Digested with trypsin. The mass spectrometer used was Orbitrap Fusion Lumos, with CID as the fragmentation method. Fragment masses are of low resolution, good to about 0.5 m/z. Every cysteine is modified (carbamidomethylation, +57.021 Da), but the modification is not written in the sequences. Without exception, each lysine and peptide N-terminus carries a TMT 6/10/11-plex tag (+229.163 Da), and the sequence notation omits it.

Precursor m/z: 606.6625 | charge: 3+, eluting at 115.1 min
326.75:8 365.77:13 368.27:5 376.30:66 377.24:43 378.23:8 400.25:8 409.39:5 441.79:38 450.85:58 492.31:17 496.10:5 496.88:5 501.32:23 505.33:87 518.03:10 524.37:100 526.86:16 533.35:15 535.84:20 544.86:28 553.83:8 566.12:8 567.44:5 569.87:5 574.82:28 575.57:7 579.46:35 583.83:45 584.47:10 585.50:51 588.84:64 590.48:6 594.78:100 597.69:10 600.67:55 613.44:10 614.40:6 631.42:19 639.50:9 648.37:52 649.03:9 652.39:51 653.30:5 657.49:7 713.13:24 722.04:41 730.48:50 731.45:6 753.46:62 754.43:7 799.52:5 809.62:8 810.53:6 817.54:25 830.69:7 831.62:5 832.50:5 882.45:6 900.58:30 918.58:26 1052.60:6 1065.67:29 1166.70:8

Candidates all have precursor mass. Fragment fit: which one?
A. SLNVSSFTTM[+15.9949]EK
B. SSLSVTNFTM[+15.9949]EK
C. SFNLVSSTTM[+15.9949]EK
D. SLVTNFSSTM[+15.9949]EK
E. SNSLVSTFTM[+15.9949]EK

Answer: E

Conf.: high
Assigned peaks: {"y3++": 326.75, "b5++": 365.77, "y1": 376.30, "b6-H2O++": 400.25, "b6++": 409.39, "b7-H2O++ or y5++": 450.85, "y6-H2O++": 492.31, "y6++ or b3-NH3": 501.32, "y2": 505.33, "b8-H2O++": 524.37, "b8++": 533.35, "y7-H2O++": 535.84, "y7++": 544.86, "b9-H2O++": 574.82, "b9++": 583.83, "y8++": 594.78, "precursor-H2O+++": 600.67, "b4-H2O": 613.44, "b4": 631.42, "b10-H2O++": 648.37, "y3": 652.39, "y3 13C": 653.30, "b10++": 657.49, "b11-H2O++": 713.13, "b11++": 722.04, "b5": 730.48, "b5 13C": 731.45, "y4": 753.46, "y4 13C": 754.43, "b6-H2O": 799.52, "b6": 817.54, "y5-H2O": 882.45, "y5 or b7-H2O": 900.58, "b7": 918.58, "b8": 1065.67, "b9": 1166.70}